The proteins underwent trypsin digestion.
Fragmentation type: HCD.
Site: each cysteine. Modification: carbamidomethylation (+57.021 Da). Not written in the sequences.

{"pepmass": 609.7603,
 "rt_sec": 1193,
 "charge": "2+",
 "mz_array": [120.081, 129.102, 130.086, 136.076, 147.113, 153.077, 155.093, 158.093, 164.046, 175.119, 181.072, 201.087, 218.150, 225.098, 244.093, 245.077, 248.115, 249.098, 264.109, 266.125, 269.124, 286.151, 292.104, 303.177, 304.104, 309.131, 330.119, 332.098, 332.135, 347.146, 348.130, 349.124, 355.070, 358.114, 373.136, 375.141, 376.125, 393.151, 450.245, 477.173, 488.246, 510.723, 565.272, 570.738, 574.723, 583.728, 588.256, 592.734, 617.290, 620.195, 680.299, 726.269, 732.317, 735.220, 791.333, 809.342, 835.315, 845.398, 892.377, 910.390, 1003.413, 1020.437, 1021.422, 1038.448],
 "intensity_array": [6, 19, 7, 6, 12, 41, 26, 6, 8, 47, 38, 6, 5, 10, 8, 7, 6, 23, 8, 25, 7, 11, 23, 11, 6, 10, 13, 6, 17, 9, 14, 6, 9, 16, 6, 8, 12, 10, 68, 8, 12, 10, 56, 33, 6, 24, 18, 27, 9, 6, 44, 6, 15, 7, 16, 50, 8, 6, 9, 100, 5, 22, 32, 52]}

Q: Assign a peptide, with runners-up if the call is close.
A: [Carbamyl]-HQTEDDFQR
Probability: 99%

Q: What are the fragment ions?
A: 175.119 is y1; 303.177 is y2; 450.245 is y3; 565.272 is y4; 680.299 is y5; 809.342 is y6; 910.390 is y7; 1038.448 is y8; 181.072 is b1; 309.131 is b2; 158.093 is y1-NH3; 286.151 is y2-NH3; 791.333 is y6-H2O; 892.377 is y7-H2O; 1020.437 is y8-H2O; 1021.422 is y8-NH3; 510.723 is y8-H2O 2+; 292.104 is b2-NH3; 393.151 is b3-NH3; 153.077 is a1; 245.077 is internal ED; 120.081 is imm(F)

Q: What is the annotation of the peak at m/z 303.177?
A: The signal at m/z 303.177 corresponds to y2, namely the last 2 residues (QR), charge 1+.

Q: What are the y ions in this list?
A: y1, y2, y3, y4, y5, y6, y7 and y8.